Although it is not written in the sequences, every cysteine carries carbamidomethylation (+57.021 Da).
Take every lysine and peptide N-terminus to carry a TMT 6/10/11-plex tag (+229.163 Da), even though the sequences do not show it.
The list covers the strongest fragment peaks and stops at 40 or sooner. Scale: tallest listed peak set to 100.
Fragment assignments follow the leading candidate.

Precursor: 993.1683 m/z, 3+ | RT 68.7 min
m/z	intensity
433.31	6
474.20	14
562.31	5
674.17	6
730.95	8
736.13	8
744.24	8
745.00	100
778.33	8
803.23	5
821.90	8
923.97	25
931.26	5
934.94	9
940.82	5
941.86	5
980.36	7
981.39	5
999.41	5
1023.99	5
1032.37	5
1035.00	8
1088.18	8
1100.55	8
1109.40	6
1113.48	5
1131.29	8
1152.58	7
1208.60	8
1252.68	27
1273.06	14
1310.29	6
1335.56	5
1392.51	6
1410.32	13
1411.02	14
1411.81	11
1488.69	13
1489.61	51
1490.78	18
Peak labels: 433.31: y2 +GK, 562.31: y3 +E, 778.33: y5 +SE, 980.36: y7 +AM, 1109.40: y8 +E, 1335.56: y10 +PE, 1392.51: y11 +G, 1489.61: y12 +P, 923.97: y13 2+ +K, 1023.99: y15 2+ +TV, 1088.18: y16 2+ +Q, 1152.58: y17 2+ +E, 1252.68: y19 2+ +AE, 1310.29: y20 2+ +D, 474.20: b2 +ED, 674.17: b4 +AE, 803.23: b5 +E, 931.26: b6 +Q, 1032.37: b7 +T, 1488.69: b9 +VK, 745.00: b9 2+, 821.90: b11 2+ +PG, 934.94: b13 2+ +PE, 999.41: b14 2+ +E, 1035.00: b15 2+ +A, 1100.55: b16 2+ +M, 1208.60: b18 2+ +SE, 1273.06: b19 2+ +E, 1113.48: b8-H2O, 981.39: y7 M+1, 1490.78: y12 M+1
Suggested sequence: EDAEEQTVKPGPEEAMSEEGK (0.99)
Modified residues: only the fixed ones
Formula: C117[13C]12H208N27[15N]3O47S
Explained intensity: 84%
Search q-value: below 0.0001
Organism: Mus musculus
Precursor neutral mass: 2976.483 Da
Order taken from the database: A3-E4, P12-E13, S17-E18, G20-K21

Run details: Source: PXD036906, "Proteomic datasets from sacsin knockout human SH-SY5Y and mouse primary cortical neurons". The origin of the sample is Mus musculus. The protein sample was treated with trypsin for digestion. Dissociation method: CID. Fragment masses are of low resolution, good to about 0.5 m/z.